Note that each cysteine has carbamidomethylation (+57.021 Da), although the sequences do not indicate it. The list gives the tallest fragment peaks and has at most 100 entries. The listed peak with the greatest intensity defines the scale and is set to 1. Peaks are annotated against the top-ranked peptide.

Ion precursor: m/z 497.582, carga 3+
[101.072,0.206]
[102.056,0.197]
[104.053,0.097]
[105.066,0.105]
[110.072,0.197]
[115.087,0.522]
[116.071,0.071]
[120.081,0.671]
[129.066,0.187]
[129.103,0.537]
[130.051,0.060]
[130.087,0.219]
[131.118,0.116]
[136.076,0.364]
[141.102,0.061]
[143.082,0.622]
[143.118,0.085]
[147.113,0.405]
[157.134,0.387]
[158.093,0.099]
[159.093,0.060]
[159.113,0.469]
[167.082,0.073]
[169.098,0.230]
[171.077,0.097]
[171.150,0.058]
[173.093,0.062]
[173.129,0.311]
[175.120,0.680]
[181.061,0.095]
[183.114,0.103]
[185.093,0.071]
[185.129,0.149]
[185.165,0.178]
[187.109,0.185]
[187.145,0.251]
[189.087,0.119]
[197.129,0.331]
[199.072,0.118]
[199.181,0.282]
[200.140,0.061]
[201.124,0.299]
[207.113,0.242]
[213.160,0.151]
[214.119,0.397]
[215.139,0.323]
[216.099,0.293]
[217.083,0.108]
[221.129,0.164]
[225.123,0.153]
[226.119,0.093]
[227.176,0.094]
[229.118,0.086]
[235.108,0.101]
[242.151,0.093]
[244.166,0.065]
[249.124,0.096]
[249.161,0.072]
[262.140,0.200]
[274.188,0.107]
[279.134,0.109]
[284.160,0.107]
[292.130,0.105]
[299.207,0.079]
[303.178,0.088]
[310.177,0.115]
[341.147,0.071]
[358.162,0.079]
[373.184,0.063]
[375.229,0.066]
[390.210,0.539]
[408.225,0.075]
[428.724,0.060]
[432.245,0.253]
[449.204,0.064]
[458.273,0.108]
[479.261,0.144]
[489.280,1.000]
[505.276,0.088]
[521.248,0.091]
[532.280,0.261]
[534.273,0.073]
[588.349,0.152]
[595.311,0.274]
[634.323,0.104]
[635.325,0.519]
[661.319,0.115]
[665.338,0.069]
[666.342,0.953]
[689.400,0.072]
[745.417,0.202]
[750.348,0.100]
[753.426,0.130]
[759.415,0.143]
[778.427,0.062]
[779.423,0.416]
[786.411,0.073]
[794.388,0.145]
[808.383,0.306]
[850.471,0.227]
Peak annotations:
175.12: y1
303.18: y2
390.21: y3
489.28: y4
588.35: y5
689.40: y6
227.18: b2
158.09: y1-NH3
373.18: y3-NH3
786.41: y7-H2O
199.18: a2
101.07: imm Q
102.06: imm E
Peptide matches: {"ILDDTEDTVVSQR": "99%"}
Elemental formula: C61H103N17O26 | Bond coverage: 7 of 12 | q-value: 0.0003 | Source protein: RNA-binding protein 34 (RBM34, P42696) | Residues the ladder does not order: D3-D7

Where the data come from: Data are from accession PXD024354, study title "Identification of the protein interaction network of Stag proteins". Species: Homo sapiens. Conditions of this sample: strain: HCT116 RAD21-mAID-mClover OsTIR1; material: chromatin-bound protein immunoprecipitate. Protein digestion was performed with trypsin. Measured on Q Exactive. The software merged each recognised isotope cluster into one peak at charge 1.